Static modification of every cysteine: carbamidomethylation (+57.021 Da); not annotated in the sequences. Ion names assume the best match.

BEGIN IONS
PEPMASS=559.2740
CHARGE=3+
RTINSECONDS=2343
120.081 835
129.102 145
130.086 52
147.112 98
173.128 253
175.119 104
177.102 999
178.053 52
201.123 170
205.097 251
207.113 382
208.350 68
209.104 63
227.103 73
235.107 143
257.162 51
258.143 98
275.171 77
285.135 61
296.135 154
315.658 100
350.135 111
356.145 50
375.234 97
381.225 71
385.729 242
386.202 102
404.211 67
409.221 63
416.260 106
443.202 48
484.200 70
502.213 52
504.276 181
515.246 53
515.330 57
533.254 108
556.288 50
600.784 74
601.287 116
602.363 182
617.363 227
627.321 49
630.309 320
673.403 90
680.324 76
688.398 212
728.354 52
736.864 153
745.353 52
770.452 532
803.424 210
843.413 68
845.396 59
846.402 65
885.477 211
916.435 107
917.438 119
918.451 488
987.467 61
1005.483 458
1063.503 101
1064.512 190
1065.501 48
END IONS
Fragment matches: 147.112 [y1 +K], 275.171 [y2 +Q], 404.211 [y3 +E], 533.254 [y4 +E], 630.309 [y5 +P], 315.658 [y5 2+], 845.396 [y7 +TN], 916.435 [y8 +A], 1063.503 [y9 +F], 600.784 [y10 2+ +H], 205.097 [b2 +GF], 129.102 [y1-H2O], 130.086 [y1-NH3], 257.162 [y2-H2O], 258.143 [y2-NH3], 386.202 [y3-H2O], 515.246 [y4-H2O], 177.102 [a2], 296.135 [int SAH], 356.145 [int PEE], 409.221 [int LSAH], 443.202 [int SAHF], 484.200 [int PEEQ], 120.081 [imm(F)], 846.402 [y7 13C], 917.438 [y8 13C]
Proposed sequence: GFLSAHFATNPEEQK
Conf.: firm
Modified residues: none
Formula: C75H110N20O24
Calculated mass: 1674.8002 Da
Intensity explained: 42%
Bond coverage: 10 of 14
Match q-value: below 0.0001
Protein's organism: Amycolatopsis mediterranei
Observed mass: 1674.800 Da
Order not shown by the fragments: G1-F2, L3-A5, T9-N10
Another precursor seems to contribute: LSDDALESLR, charge 2, m/z 559.79; its peaks: 175.119 [y1], 201.123 [b2], 375.234 [y3], 502.213 [b5], 504.276 [y4], 617.363 [y5], 688.398 [y6], 803.424 [y7], 918.451 [y8], 1005.483 [y9]

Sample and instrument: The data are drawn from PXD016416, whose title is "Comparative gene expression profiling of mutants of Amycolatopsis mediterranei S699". Biological source: Amycolatopsis mediterranei S699. Cleavage enzyme: trypsin. MS used: Q Exactive.